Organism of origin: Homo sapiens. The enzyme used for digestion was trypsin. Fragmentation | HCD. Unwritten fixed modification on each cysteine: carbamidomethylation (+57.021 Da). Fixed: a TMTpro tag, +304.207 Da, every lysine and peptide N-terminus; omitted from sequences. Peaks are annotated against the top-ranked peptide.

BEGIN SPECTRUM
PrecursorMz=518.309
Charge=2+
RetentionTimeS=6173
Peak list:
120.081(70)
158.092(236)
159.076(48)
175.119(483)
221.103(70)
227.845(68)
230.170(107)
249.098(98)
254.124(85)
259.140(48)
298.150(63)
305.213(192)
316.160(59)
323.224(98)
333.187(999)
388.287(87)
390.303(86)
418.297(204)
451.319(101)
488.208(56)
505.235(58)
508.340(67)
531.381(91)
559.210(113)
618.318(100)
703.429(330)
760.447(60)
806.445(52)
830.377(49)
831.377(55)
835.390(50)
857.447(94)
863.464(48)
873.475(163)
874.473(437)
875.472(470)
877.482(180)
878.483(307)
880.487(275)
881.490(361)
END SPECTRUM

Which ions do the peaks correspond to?
ion	m/z
y1-NH3	158.092
internal GT	159.076
y1	175.119
y2-NH3	259.140
whole tag	305.213
y3-NH3	316.160
y3	333.187
a1	390.303
b1	418.297
y5-NH3	488.208
y5	505.235
b2	531.381
y6	618.318
b4	703.429
b5	760.447

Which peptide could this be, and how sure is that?
IIGDGTR
Reliability: almost certain, 99%

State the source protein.
Ribonucleases P/MRP protein subunit POP1 (POP1, Q99575), residues 399 to 405.